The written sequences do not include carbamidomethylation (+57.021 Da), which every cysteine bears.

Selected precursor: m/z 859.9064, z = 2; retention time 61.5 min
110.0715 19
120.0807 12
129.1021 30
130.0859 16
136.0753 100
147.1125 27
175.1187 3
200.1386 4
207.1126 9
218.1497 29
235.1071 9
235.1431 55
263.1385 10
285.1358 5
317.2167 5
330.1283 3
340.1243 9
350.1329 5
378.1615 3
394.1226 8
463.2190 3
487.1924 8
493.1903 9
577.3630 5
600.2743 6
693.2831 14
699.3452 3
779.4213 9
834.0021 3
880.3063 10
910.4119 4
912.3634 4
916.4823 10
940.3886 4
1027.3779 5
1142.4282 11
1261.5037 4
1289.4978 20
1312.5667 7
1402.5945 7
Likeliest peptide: YVDDYFHSDFLVAK
Assignment confidence: high
Also possible: none in contention
Modifications: none
Chemical formula: C82H111N17O24
Protein: Aldehyde oxidase/xanthine dehydrogenase a/b hammerhead domain-containing protein (HMPREF9195_01260, A0AA87TGM8)
Neutral mass: 1717.798 Da
Fragment annotation:
110.0715 19 H immonium
120.0807 12 F immonium
129.1021 30 y1-18
130.0859 16 y1-17
136.0753 100 Y immonium
147.1125 27 y1
175.1187 3 none
200.1386 4 y2-18
207.1126 9 none
218.1497 29 y2
235.1071 9 none
235.1431 55 a2
263.1385 10 b2
285.1358 5 internal FH
317.2167 5 y3
330.1283 3 internal VDD
340.1243 9 internal HSD
350.1329 5 internal SDF
378.1615 3 b3
394.1226 8 internal DDY
463.2190 3 internal SDFL
487.1924 8 internal FHSD
493.1903 9 b4
577.3630 5 y5
600.2743 6 none
693.2831 14 none
699.3452 3 none
779.4213 9 y7
834.0021 3 none
880.3063 10 none
910.4119 4 none
912.3634 4 none
916.4823 10 y8
940.3886 4 b7
1027.3779 5 none
1142.4282 11 b9
1261.5037 4 a10
1289.4978 20 b10
1312.5667 7 none
1402.5945 7 b11

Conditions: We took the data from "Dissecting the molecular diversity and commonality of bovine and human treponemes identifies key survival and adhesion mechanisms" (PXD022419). The sample: material: cell pellet. Proteins were digested with trypsin. Mass spectrometer used: Q Exactive.